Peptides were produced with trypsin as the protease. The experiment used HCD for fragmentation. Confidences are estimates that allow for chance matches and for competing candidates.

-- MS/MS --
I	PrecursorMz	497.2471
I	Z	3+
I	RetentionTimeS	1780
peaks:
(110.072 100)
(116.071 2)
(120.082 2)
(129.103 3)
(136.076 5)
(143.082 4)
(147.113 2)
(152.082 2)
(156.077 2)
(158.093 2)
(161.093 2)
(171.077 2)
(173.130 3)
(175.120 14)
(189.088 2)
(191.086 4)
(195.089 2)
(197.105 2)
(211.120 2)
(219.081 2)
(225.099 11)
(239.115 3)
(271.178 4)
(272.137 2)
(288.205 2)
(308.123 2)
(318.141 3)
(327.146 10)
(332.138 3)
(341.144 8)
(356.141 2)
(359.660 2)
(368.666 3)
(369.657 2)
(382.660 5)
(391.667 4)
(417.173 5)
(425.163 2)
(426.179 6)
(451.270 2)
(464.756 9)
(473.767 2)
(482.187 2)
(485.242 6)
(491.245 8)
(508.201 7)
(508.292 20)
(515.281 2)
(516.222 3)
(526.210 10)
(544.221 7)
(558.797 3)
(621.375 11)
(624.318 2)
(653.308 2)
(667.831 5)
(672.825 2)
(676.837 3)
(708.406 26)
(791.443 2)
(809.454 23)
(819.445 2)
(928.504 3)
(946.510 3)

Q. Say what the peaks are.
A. 110.072: immonium H; 136.076: immonium Y; 158.093: y1-NH3+; 161.093: internal ST-CO; 171.077: internal ST-H2O; 175.120: y1+; 189.088: internal ST; 191.086: internal SM-CO; 197.105: a2+; 211.120: internal TH-CO; 219.081: internal SM; 225.099: b2+; 239.115: internal TH; 271.178: y2-NH3+; 288.205: y2+; 332.138: b6-H2O++; 341.144: b6++; 356.141: b3+; 382.660: b7-H2O++; 391.667: b7++; 425.163: b4-H2O+; 426.179: b8-H2O++; 451.270: y3+; 464.756: y8-H2O++; 491.245: p-H2O+++; 508.292: y4+; 515.281: y9-H2O++; 516.222: a5+; 526.210: b5-H2O+; 544.221: b5+; 558.797: y10-H2O++; 621.375: y5+; 624.318: y11-H2O++; 667.831: y12-H2O++; 676.837: y12++; 708.406: y6+; 791.443: y7-H2O+; 809.454: y7+; 928.504: y8-H2O+; 946.510: y8+

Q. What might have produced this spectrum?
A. HSMSTHTSIGYIR, confident, 99%

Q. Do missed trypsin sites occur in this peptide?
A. Missed sites: 0.

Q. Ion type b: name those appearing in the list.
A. b2, b3, b5, b6 and b7.

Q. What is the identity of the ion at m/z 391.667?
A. The peak at m/z 391.667 is assigned to b7++, which represents the first 7 residues (HSMSTHT), charge 2+.